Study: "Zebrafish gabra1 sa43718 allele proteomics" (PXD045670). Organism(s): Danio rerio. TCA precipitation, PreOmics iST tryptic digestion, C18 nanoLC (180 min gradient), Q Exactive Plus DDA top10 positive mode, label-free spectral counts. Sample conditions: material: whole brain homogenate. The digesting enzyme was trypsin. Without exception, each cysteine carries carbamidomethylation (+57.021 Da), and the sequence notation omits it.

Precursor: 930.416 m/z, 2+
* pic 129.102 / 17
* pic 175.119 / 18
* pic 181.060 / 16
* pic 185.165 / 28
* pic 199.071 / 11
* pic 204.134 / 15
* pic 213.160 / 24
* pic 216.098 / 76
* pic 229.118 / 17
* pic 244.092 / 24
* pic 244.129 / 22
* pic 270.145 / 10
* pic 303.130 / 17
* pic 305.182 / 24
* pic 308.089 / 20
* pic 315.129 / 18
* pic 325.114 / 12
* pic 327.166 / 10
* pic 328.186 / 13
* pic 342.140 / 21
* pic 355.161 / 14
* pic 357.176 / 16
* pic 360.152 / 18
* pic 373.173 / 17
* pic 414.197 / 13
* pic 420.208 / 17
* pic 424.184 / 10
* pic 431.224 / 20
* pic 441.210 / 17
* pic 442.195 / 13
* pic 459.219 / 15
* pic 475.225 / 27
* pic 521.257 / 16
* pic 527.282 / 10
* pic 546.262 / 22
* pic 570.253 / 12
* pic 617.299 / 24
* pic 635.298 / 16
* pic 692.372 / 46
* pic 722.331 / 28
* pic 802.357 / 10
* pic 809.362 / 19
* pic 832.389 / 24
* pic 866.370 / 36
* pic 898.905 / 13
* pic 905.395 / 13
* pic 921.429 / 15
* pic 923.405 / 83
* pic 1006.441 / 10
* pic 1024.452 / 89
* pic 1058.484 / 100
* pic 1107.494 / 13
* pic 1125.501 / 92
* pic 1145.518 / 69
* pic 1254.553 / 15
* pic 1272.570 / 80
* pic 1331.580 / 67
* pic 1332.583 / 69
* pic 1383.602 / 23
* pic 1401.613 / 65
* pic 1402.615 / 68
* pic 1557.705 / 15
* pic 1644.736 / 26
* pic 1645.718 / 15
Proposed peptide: SQSGVEFTTGGSSNTDTGK
Chance of being right: 99%
Mods: none
Chemical formula: C74H118N22O34
Theoretical neutral mass: 1858.8181 Da
Intensity explained: 53%
Backbone bonds with an ion: 15 of 18
Protein match: Non-selective voltage-gated ion channel VDAC3 (vdac3, B0R197)
Protein's organism: Danio rerio
Order taken from the database: S1-Q2, G18-K19
Ion assignments: 129.102 [y1-H2O], 199.071 [b2-NH3], 204.134 [y2], 216.098 [b2], 229.118 [int VE], 244.129 [int SGV], 303.130 [b3], 305.182 [y3], 342.140 [b4-H2O], 360.152 [b4], 373.173 [int SGVE], 420.208 [y4], 431.224 [a5], 441.210 [b5-H2O], 442.195 [b5-NH3], 459.219 [b5], 521.257 [y5], 570.253 [b6-H2O], 635.298 [y6], 722.331 [y7], 809.362 [y8], 905.395 [y10-H2O], 923.405 [y10], 1006.441 [y11-H2O], 1024.452 [y11], 1107.494 [y12-H2O], 1125.501 [y12], 1254.553 [y13-H2O], 1272.570 [y13], 1383.602 [y14-H2O], 1401.613 [y14], 1557.705 [y16], 1644.736 [y17]
Likely co-fragmented peptide: VLDQAGESPESQAAGNER/2 at m/z 929.43, with 175.119 [y1], 213.160 [b2], 328.186 [b3], 475.225 [y4], 527.282 [b5], 546.262 [y5], 617.299 [y6], 832.389 [y8], 1058.484 [y10], 1145.518 [y11], 1331.580 [y13], 1402.615 [y14]